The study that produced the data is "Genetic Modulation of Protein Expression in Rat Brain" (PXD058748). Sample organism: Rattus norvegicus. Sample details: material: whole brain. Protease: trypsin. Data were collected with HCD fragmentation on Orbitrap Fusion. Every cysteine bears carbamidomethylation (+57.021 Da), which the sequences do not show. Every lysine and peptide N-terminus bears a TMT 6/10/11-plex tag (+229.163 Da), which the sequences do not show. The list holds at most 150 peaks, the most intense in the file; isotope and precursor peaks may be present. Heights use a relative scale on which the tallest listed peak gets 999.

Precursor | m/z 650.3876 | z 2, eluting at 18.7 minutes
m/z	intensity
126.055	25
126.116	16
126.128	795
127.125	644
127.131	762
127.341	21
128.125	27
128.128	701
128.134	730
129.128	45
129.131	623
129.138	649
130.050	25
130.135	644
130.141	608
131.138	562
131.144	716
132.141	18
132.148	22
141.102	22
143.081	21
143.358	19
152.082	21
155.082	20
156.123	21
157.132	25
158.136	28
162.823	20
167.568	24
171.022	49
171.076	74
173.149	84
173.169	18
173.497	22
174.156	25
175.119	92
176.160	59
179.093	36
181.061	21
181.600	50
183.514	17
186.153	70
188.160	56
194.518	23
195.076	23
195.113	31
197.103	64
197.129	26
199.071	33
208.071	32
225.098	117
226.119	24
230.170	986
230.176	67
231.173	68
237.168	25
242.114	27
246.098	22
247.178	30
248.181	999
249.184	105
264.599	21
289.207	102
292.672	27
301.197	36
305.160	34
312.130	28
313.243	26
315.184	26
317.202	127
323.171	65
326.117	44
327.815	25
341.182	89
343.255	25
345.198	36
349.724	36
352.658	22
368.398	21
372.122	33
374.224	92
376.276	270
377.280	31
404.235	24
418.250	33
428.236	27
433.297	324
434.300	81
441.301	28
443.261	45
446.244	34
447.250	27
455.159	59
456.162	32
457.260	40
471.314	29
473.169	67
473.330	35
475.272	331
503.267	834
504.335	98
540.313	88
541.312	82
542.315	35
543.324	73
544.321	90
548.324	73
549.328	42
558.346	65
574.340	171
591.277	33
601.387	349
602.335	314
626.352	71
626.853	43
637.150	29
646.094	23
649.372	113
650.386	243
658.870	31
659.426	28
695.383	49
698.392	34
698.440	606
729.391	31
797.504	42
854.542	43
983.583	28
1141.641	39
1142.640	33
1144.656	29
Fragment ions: 376.276 -> y1, 504.335 -> y2, 601.387 -> y3, 698.440 -> y4, 349.724 -> y4++, 797.504 -> y5, 317.202 -> b1, 374.224 -> b2, 503.267 -> b3, 602.335 -> b4, 289.207 -> a1, 475.272 -> a3, 574.340 -> a4, 650.386 -> precursor++, 323.171 -> int. PPQ, 230.170 -> intact tag, 126.116 -> reporter ion, 126.128 -> reporter ion, 127.125 -> reporter ion, 127.131 -> reporter ion, 128.125 -> reporter ion, 128.128 -> reporter ion, 128.134 -> reporter ion, 129.128 -> reporter ion, 129.131 -> reporter ion, 129.138 -> reporter ion, 130.135 -> reporter ion, 130.141 -> reporter ion, 131.138 -> reporter ion, 131.144 -> reporter ion, 132.141 -> reporter ion M+1, 132.148 -> reporter ion M+1, 231.173 -> intact tag M+1, 377.280 -> y1 M+1
Candidates:
1) SGEVPPQK	confident, 99%
Chemical formula: C52[13C]8H100N12[15N]2O17; Source protein: Protein lin-7 homolog C (Lin7c, Q792I0); Protein positions: 27-34; Taxon: Rattus norvegicus; Precursor neutral mass: 1298.761 Da